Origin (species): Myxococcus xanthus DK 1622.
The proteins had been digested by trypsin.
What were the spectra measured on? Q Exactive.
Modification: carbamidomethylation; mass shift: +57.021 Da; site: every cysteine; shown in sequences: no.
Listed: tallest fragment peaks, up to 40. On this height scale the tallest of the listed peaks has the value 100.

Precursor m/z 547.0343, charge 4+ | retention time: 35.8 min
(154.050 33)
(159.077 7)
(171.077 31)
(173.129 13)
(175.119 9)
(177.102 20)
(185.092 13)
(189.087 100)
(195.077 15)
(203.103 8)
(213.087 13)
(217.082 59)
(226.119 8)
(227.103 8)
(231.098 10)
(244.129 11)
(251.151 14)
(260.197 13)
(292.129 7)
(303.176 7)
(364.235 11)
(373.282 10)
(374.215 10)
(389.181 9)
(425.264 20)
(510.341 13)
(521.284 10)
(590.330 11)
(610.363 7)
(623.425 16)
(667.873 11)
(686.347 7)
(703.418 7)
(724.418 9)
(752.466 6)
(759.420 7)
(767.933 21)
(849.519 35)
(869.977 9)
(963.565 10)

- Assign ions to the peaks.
  260.197: y2+ +IK | 373.282: y3+ +L | 510.341: y4+ +H | 623.425: y5+ +L | 752.466: y6+ +E | 849.519: y7+ +P | 425.264: y7++ | 963.565: y8+ +N | 610.363: y10++ +KQ | 667.873: y11++ +D | 724.418: y12++ +L | 767.933: y13++ +S | 869.977: y15++ +GF | 217.082: b2+ +SE | 759.420: y13-NH3++ | 189.087: a2+ | 159.077: internal TG | 203.103: internal ET-CO | 213.087: internal ET-H2O | 227.103: internal PE | 231.098: internal ET | 244.129: internal DK | 251.151: internal LH | 292.129: internal GFS | 364.235: internal LHL | 590.330: internal PELHL | 703.418: internal PELHLI

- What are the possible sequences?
  SEETGFSLDKQNPELHLIK (0.99)

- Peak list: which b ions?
  b2.

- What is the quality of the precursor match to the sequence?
  Calculated m/z: 547.0338; error: +0.8 ppm.

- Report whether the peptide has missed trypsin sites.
  1 in total, after K10.